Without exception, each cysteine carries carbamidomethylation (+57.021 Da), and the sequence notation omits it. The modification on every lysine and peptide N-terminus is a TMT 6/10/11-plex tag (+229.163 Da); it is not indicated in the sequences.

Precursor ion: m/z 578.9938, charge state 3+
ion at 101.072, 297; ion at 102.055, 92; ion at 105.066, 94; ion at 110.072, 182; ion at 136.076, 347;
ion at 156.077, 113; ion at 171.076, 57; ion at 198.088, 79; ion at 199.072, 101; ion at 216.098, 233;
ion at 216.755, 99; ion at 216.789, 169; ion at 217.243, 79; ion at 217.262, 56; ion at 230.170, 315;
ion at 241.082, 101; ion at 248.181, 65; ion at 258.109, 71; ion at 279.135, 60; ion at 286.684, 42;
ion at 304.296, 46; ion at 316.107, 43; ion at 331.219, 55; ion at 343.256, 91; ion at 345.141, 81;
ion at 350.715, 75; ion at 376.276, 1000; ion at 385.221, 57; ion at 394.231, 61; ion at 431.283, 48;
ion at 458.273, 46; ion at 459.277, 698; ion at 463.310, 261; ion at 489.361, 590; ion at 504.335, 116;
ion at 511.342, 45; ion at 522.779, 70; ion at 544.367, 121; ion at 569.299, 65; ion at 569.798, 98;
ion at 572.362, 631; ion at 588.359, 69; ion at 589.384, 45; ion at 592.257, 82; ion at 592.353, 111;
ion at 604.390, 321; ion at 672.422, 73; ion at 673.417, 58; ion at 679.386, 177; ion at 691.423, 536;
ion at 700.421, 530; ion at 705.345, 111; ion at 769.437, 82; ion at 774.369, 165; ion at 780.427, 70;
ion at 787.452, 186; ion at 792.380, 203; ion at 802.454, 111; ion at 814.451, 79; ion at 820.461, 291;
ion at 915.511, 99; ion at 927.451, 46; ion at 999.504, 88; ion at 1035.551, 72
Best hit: TQIQSQESDLK (near certain)
Theoretical neutral mass: 1733.9565 Da; Precursor error: +1.8 ppm; Matched intensity: 63%; Backbone bonds with an ion: 10 of 10; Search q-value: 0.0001
Annotated peaks:
ion at 101.072, 297 (imm. Q); ion at 102.055, 92 (imm. E); ion at 105.066, 94 (?); ion at 110.072, 182 (?); ion at 136.076, 347 (?);
ion at 156.077, 113 (?); ion at 171.076, 57 (?); ion at 198.088, 79 (QS-18 internal); ion at 199.072, 101 (?); ion at 216.098, 233 (QS internal);
ion at 216.755, 99 (?); ion at 216.789, 169 (?); ion at 217.243, 79 (?); ion at 217.262, 56 (?); ion at 230.170, 315 (intact tag);
ion at 241.082, 101 (?); ion at 248.181, 65 (?); ion at 258.109, 71 (QE internal); ion at 279.135, 60 (?); ion at 286.684, 42 (?);
ion at 304.296, 46 (?); ion at 316.107, 43 (?); ion at 331.219, 55 (b1); ion at 343.256, 91 (?); ion at 345.141, 81 (SQE internal);
ion at 350.715, 75 (?); ion at 376.276, 1000 (y1); ion at 385.221, 57 (?); ion at 394.231, 61 (?); ion at 431.283, 48 (a2);
ion at 458.273, 46 (?); ion at 459.277, 698 (b2); ion at 463.310, 261 (?); ion at 489.361, 590 (y2); ion at 504.335, 116 (?);
ion at 511.342, 45 (?); ion at 522.779, 70 (?); ion at 544.367, 121 (a3); ion at 569.299, 65 (?); ion at 569.798, 98 (?);
ion at 572.362, 631 (b3); ion at 588.359, 69 (?); ion at 589.384, 45 (?); ion at 592.257, 82 (?); ion at 592.353, 111 (?);
ion at 604.390, 321 (y3); ion at 672.422, 73 (a4); ion at 673.417, 58 (?); ion at 679.386, 177 (?); ion at 691.423, 536 (y4);
ion at 700.421, 530 (b4); ion at 705.345, 111 (?); ion at 769.437, 82 (b5-18); ion at 774.369, 165 (?); ion at 780.427, 70 (?);
ion at 787.452, 186 (b5); ion at 792.380, 203 (?); ion at 802.454, 111 (y5-18); ion at 814.451, 79 (?); ion at 820.461, 291 (y5);
ion at 915.511, 99 (b6); ion at 927.451, 46 (?); ion at 999.504, 88 (?); ion at 1035.551, 72 (y7)

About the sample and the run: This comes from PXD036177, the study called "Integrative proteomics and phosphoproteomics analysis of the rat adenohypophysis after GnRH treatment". The sample was obtained from Rattus norvegicus. Sample details: material: adenohypophysis; multiplexed conditions: negative control and GnRH (gonadorelin) treated. Digestion enzyme: trypsin. Acquisition details: instrument Q Exactive HF, fragmentation HCD.